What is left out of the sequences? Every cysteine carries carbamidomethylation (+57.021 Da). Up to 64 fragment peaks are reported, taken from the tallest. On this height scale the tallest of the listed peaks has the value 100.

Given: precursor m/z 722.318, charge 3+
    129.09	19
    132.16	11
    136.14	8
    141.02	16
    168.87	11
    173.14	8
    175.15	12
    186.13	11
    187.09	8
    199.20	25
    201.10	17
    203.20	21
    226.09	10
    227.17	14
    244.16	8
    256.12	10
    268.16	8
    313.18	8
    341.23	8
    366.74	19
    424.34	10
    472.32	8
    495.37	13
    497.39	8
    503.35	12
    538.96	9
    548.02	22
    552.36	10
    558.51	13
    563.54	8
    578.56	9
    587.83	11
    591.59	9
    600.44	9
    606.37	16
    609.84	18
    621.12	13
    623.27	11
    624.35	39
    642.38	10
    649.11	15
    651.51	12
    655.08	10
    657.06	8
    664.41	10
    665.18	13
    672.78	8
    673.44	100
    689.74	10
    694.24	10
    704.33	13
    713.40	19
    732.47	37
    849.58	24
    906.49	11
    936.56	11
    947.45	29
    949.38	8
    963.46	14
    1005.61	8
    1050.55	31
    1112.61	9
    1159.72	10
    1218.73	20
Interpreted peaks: 175.15 [y1], 199.20 [a2], 227.17 [b2], 366.74 [y6^2+], 558.51 [b11^2+], 609.84 [y12^2+], 624.35 [b7-H3PO4], 673.44 [y13^2+ or b14^2+], 689.74 [prec-H3PO4^3+], 704.33 [b7-H2O], 732.47 [y6], 849.58 [b9-H3PO4], 906.49 [y8], 947.45 [b9], 963.46 [y9], 1050.55 [y10], 1218.73 [y12]
Best match: LIAGAES[Phospho]PQPASGSSPSEEDR
Confidence: 0.99
Matched intensity: 45%; Source protein: Protein kinase C epsilon type (PRKCE, Q02156); Residues: 323-343; Taxon: Homo sapiens; Neutral mass: 2163.932 Da; Residues the ladder does not order: A3-Q9, P10-A11, P16-D20

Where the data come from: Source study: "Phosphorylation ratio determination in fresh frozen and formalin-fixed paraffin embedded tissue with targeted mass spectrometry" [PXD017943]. The biological source of the sample is Homo sapiens. The sample: material: fresh frozen brain tissue; clinical group: glioblastoma multiforme. Instrument used: Orbitrap Fusion Lumos. The fragment scans are low resolution (about ±0.5 m/z).